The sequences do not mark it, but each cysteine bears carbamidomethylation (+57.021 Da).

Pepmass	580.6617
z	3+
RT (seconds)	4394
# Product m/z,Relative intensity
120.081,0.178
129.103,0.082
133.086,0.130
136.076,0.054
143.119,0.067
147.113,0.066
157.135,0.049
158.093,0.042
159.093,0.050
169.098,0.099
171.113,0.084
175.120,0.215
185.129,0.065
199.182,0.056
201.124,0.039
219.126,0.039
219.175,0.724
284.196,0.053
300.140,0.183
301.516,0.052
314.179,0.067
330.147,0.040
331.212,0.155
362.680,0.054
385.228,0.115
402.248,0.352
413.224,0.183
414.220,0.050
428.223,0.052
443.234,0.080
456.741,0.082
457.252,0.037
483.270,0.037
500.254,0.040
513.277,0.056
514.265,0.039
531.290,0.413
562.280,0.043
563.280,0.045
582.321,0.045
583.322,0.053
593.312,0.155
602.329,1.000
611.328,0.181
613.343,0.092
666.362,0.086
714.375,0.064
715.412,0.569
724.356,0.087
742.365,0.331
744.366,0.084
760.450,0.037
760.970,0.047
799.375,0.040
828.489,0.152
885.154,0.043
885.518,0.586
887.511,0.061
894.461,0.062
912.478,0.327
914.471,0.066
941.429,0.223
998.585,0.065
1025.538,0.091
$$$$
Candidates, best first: {"PAMLPTMIGLLAEAGVR": "99%"}
Modified residues: none | Elemental formula: C77H134N20O21S2 | Share of listed intensity explained: 68% | Bond coverage: 13 of 16 | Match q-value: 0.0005
What each peak is:
143.119 internal-IG-CO
157.135 internal-LA-CO
158.093 y1-NH3
169.098 b2
171.113 internal-IG
175.120 y1
185.129 internal-LA
284.196 internal-IGL
300.140 b3
314.179 y3-NH3
330.147 internal-PTM
331.212 y3
385.228 a4
402.248 y4
413.224 b4
443.234 internal-MLPT
500.254 internal-PTMIG
513.277 y5-H2O
514.265 y5-NH3
531.290 y5
593.312 b6-H2O
602.329 y6
611.328 b6
613.343 internal-PTMIGL
714.375 a7
715.412 y7
724.356 b7-H2O
742.365 b7
828.489 y8
885.518 y9
894.461 b9-H2O
912.478 b9

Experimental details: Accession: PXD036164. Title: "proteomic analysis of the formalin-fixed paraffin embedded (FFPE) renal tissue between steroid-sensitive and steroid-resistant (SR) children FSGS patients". The sample was obtained from Homo sapiens. Sample details: material: kidney biopsy, formalin-fixed paraffin-embedded; clinical group: focal segmental glomerulosclerosis (children). The protein sample was treated with trypsin for digestion. The peptide ions were fragmented by HCD; the mass spectrometer was Q Exactive HF.